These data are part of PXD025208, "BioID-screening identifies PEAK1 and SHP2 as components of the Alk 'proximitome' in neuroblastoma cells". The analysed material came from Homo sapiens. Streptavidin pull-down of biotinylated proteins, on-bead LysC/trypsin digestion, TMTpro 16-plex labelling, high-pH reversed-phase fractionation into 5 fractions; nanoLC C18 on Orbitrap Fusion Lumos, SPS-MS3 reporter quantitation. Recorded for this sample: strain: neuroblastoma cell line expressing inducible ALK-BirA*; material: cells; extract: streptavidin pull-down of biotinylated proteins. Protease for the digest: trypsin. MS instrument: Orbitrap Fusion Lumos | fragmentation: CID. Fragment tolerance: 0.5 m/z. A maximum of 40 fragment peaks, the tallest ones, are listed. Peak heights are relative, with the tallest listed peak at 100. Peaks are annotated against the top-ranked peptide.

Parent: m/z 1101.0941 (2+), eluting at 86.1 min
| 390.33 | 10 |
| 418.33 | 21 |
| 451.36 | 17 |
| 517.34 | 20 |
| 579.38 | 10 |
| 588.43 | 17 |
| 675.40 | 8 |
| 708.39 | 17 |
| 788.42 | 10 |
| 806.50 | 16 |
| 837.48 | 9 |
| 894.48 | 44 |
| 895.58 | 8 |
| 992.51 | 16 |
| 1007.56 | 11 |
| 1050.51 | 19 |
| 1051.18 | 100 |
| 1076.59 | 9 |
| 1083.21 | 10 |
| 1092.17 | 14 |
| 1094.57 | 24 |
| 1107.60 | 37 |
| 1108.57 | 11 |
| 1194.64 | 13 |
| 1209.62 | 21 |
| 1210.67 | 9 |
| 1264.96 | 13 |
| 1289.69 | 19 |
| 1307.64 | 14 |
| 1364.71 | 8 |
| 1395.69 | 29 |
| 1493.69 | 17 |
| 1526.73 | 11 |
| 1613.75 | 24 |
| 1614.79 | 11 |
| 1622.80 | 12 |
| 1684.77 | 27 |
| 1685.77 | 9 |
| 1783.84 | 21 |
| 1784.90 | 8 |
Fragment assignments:
* 451.36 = y1 +K[+304.2071]
* 579.38 = y2 +Q
* 708.39 = y3 +E
* 837.48 = y4 +E
* 894.48 = y5 +G
* 1007.56 = y6 +L
* 1094.57 = y7 +S
* 1209.62 = y8 +D
* 1395.69 = y9 +W
* 1526.73 = y10 +M
* 1613.75 = y11 +S
* 1684.77 = y12 +A
* 1783.84 = y13 +V
* 418.33 = b1 +[+304.2071]-I
* 517.34 = b2 +V
* 588.43 = b3 +A
* 675.40 = b4 +S
* 806.50 = b5 +M
* 992.51 = b6 +W
* 1107.60 = b7 +D
* 1194.64 = b8 +S
* 1307.64 = b9 +L
* 1364.71 = b10 +G
* 1493.69 = b11 +E
* 1622.80 = b12 +E
* 1076.59 = y7-H2O
* 788.42 = b5-H2O
* 1289.69 = b9-H2O
* 390.33 = a1
* 1092.17 = p-H2O++
* 895.58 = y5 M+1
* 1108.57 = b7 M+1
* 1210.67 = y8 M+1
* 1614.79 = y11 M+1
* 1685.77 = y12 M+1
* 1784.90 = y13 M+1
Likeliest peptide: [+304.2071]-IVASMWDSLGEEQK[+304.2071]
Reliability: 0.99
Modifications: a TMTpro tag on the N-terminus and a TMTpro tag on K14 | Chemical formula: C85[13C]14H159N19[15N]4O30S | Monoisotopic mass: 2200.1695 Da | Error: +1.9 ppm | Backbone bonds with an ion: 13 of 13 | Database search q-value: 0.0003